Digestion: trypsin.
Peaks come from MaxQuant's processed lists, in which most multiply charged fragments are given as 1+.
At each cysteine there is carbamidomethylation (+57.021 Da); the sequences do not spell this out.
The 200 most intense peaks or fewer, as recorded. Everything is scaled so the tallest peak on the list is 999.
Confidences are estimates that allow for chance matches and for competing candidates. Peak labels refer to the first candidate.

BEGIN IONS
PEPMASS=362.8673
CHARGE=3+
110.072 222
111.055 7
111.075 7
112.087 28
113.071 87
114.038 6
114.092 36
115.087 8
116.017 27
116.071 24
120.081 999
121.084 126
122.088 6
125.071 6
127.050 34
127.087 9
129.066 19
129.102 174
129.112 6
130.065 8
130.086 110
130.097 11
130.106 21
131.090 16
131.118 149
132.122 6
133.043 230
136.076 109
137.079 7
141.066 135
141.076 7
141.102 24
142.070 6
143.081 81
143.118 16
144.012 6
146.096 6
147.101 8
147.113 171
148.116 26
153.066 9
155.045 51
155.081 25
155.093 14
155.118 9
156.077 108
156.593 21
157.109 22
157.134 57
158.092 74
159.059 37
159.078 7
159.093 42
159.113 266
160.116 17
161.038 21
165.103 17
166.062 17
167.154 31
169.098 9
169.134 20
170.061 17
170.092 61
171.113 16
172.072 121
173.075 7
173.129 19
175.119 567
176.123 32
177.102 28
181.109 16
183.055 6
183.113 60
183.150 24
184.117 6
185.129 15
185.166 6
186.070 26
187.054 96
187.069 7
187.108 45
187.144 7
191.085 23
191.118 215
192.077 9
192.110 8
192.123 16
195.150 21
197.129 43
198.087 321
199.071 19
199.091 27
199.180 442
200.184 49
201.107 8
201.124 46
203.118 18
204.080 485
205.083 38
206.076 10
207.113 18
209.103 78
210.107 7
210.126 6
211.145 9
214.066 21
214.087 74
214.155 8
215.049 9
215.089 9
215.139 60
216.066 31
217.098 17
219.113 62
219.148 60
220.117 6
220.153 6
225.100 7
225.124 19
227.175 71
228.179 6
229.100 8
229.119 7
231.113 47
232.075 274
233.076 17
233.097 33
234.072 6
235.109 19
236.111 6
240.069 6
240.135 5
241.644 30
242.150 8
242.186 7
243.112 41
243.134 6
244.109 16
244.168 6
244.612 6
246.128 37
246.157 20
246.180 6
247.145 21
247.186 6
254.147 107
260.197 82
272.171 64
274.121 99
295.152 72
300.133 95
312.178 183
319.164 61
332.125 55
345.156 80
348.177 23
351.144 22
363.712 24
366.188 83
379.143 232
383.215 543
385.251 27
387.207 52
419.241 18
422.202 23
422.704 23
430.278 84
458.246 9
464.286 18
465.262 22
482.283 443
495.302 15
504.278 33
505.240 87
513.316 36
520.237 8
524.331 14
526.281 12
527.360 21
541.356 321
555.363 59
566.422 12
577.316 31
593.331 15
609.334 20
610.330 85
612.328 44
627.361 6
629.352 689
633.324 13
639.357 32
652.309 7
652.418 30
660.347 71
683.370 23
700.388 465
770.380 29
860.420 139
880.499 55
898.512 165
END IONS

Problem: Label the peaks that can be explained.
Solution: y1 (175.119); y2 (312.178); y2^2+ (156.593); y3 (383.215); y3^2+ (192.110); y4 (482.283); y4^2+ (241.644); y5 (629.352); y6 (700.388); y7 (860.420); b2 (227.175); b3 (387.207); b4 (458.246); y1-H2O (157.109); y1-NH3 (158.092); y2-NH3 (295.152); y3-NH3 (366.188); y4-NH3 (465.262); y5-NH3 (612.328); y7-NH3^2+ (422.202); a2 (199.180); internal-VA-CO (143.118); internal-VA (171.113); internal-AH-CO (181.109); internal-AF-CO (191.118); internal-CA-CO (204.080); internal-AH (209.103); internal-AF (219.113); internal-FV-CO (219.148); internal-CA (232.075); internal-LC-CO (246.128); internal-FV (247.145); internal-LC (274.121); internal-LCA (345.156); internal-CAF (379.143); Imm-H (110.072); Imm-R-NH3 (112.087); Imm-F (120.081); Imm-R (129.112); Imm-C(cam) (133.043); Imm-H isotope (111.075); Imm-F isotope (121.084); Imm-F 2nd isotope (122.088); y1 isotope (176.123); internal-AF-CO isotope (192.123); a2 isotope (200.184); internal-CA-CO isotope (205.083); internal-AH isotope (210.107); internal-AF isotope (220.117); internal-FV-CO isotope (220.153); b2 isotope (228.179); internal-CA isotope (233.076); y7-NH3^2+ isotope (422.704)

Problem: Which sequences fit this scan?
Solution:
- LLCAFVAHR, 99%

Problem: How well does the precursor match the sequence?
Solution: Since the calculated m/z is 362.8674, the error works out to -0.3 ppm.

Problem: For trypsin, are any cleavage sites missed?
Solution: No site was missed.

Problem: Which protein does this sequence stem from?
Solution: Exportin-2 (LOC118277549, A0A9R0EWW2, Spodoptera frugiperda), residues 713 to 721; it is shared, with other genes numbering 2.

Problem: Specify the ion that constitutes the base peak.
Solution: What appears at m/z 120.081 is Imm-F, namely the immonium ion of phenylalanine.